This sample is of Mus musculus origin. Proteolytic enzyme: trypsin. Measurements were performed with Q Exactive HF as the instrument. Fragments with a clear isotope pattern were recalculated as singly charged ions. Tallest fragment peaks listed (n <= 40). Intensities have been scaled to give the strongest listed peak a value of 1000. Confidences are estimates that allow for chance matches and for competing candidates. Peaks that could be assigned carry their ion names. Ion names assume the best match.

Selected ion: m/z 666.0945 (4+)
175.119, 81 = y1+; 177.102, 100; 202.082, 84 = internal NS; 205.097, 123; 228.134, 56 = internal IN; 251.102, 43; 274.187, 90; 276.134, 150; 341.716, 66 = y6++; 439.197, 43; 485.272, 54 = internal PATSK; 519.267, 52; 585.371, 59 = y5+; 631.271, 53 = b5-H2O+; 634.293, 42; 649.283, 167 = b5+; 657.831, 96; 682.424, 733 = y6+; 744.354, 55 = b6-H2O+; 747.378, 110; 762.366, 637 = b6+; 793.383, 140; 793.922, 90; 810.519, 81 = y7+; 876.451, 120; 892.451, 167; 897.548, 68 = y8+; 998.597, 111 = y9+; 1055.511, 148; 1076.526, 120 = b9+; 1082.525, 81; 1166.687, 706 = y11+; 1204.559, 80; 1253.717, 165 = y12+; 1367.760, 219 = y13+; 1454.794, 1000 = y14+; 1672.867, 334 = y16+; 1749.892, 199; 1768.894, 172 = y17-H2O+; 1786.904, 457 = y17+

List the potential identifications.
  KFEEDIINSMSNSPATSKPPVTLR, 99%